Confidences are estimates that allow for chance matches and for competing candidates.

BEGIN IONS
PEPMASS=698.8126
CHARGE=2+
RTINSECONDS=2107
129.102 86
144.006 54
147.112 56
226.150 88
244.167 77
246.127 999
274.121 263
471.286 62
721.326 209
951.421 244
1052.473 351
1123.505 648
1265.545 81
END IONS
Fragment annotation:
m/z 721.326: y6
m/z 951.421: y8
m/z 1052.473: y9
m/z 1123.505: y10
m/z 274.121: b2
m/z 246.127: a2
Putative peptide: C(cam)IATTETC(cam)EVGR (fairly confident)
PTMs: carbamidomethylation on C1 and carbamidomethylation on C8; Chemical formula: C54H93N17O22S2; Monoisotopic mass: 1395.6123 Da; Mass error: -1.1 ppm; Intensity explained: 84%; Protein: Lysosomal Pro-X carboxypeptidase (A0A3Q7H2H9); Location: 598-609; Taxon: Solanum lycopersicum; Measured neutral mass: 1395.611 Da; Order taken from the database: C1-I2, T5-E6, T7-R12

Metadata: The sample is from Solanum lycopersicum. Conditions of this sample: strain: Micro-Tom; material: stamens from 10 mm floral buds. Enzyme: trypsin. Spectra were acquired on Q Exactive.